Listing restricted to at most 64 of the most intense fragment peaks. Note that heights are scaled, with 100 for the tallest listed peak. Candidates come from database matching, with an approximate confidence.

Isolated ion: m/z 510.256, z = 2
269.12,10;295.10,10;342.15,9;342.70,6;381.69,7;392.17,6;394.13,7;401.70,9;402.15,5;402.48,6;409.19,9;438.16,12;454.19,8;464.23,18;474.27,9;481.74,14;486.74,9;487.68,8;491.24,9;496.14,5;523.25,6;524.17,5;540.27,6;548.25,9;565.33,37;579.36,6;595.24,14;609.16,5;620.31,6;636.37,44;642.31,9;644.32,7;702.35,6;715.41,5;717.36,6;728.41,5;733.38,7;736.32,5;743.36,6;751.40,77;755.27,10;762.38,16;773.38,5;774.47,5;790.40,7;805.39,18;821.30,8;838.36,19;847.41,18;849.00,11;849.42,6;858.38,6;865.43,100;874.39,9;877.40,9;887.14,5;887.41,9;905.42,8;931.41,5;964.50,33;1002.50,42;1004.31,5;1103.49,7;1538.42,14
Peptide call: GPNDAGLFTK (99%)
Calculated mass: 1018.5084 Da | Protein: Flavin-containing monooxygenase (PDIGIT_LOCUS9738, A0A9W4XLR5) | Position in protein: 486-495 | Organism: Periconia digitata | Precursor neutral mass: 1018.497 Da | Order taken from the database: G6-K10
Assigned peaks:
565.33: y5
636.37: y6 +A
751.40: y7 +D
865.43: y8 +N
481.74: y9^2 +P
733.38: y7-18
438.16: b5-17

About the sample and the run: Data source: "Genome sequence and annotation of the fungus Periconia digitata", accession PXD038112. The sample analysed here came from Periconia digitata. Experimental condition: strain: Y3 (CNCM I-4278); material: mycelium. Protein cleavage by trypsin. Instrument used: timsTOF Pro.